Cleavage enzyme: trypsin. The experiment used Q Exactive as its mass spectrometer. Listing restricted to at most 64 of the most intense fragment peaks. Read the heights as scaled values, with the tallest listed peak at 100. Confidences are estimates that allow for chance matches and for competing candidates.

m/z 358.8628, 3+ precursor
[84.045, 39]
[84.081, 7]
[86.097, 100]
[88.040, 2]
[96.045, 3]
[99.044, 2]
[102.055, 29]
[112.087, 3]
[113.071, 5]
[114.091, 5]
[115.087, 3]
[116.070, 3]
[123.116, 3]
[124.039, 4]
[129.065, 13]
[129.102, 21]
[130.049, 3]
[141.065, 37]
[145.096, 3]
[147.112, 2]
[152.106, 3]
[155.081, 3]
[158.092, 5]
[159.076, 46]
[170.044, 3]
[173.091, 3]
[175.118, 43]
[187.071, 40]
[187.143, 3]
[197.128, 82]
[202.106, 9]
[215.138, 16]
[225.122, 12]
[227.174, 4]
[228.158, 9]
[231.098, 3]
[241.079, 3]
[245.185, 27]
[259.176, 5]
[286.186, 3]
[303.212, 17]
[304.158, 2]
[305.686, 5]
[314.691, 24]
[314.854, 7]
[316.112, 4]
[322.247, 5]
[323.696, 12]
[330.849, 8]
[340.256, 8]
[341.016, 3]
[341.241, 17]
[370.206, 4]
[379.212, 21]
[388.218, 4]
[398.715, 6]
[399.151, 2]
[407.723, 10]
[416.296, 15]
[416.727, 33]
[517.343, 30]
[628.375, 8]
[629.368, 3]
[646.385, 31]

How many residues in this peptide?
9 amino acid residues.

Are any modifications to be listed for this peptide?
No, none.

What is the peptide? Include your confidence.
ELGEETLKR - near certain

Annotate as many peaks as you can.
Imm-E-H2O = 84.05, Imm-K-NH3 = 84.08, Imm-L/I = 86.10, a(1) = 102.06, Imm-R-NH3 = 112.09, y(1)-NH3 = 158.09, internal GE-CO = 159.08, y(1) = 175.12, internal GE = 187.07, a(2) = 215.14, b(2)-H2O = 225.12, internal ET = 231.10, y(4)++ = 259.18, y(2)-NH3 = 286.19, y(2) = 303.21, y(5)-H2O++ = 314.69, internal GEE = 316.11, y(5)++ = 323.70, y(6)-H2O++ = 379.21, y(6)++ = 388.22, y(7)-H2O++ = 407.72, y(3) = 416.30, y(7)++ = 416.73, y(4) = 517.34, y(5)-H2O = 628.38, y(5) = 646.39

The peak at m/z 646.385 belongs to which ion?
For m/z 646.385, the assignment is y(5): the last 5 residues (ETLKR), charge 1+.

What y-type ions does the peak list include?
y1, y2, y3, y4, y5, y6 and y7.